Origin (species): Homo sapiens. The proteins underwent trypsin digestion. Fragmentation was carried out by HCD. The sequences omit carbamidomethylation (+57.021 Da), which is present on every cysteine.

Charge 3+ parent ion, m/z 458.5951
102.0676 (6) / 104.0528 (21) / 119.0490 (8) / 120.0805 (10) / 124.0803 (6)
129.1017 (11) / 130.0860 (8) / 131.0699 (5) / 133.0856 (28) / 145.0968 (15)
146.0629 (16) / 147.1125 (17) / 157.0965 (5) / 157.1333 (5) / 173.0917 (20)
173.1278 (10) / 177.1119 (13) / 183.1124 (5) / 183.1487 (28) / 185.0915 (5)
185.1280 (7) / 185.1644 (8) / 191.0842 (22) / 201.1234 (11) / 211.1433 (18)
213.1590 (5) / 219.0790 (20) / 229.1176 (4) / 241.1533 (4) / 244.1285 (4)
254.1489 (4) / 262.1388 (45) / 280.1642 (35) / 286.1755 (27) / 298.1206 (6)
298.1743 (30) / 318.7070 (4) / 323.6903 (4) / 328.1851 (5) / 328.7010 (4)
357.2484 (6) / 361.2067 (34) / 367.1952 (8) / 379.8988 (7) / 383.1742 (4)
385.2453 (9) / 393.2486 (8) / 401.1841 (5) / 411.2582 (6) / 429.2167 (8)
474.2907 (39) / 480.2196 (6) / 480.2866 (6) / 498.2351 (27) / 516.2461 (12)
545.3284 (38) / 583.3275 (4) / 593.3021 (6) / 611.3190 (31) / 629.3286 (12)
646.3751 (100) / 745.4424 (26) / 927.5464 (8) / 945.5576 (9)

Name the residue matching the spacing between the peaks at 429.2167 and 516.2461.
That is a gap of 87.0294, so it matches serine (S) (residue mass 87.0320).

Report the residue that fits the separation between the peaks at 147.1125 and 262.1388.
Measured gap 115.0263 versus residue mass 115.0269: a match to aspartate (D).

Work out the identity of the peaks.
  147.11 y1 +K
  262.14 y2 +D
  361.21 y3 +V
  474.29 y4 +L
  545.33 y5 +A
  646.38 y6 +T
  323.69 y6^2+
  745.44 y7 +V
  945.56 y9 +SI
  219.08 b2 +MS
  429.22 b4 +PL
  516.25 b5 +S
  629.33 b6 +I
  129.10 y1-H2O
  130.09 y1-NH3
  244.13 y2-H2O
  927.55 y9-H2O
  298.12 b3-H2O
  498.24 b5-H2O
  611.32 b6-H2O
  191.08 a2
  145.10 internal-TA-CO
  157.10 internal-SP-CO
  157.13 internal-AL-CO
  173.09 internal-TA
  173.13 internal-LS-CO
  183.11 internal-LS-H2O
  183.15 internal-PL-CO
  185.09 internal-SP
  185.13 internal-AL
  185.16 internal-IV-CO
  201.12 internal-LS
  211.14 internal-PL
  213.16 internal-IV
  280.16 internal-SPL-H2O
  286.18 internal-TAL
  298.17 internal-SPL
  328.19 internal-LVD
  385.25 internal-IVTA
  411.26 internal-PLSI
  104.05 immonium M

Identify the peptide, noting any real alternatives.
MSPLSIVTALVDK
Conf.: 0.99

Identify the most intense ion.
mz=646.3751; ion=y6; description=the last 6 residues (TALVDK), charge 1+

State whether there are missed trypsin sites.
Missed sites: 0.

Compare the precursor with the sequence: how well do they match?
The mass error is -0.1 ppm, as the calculated m/z is 458.5951.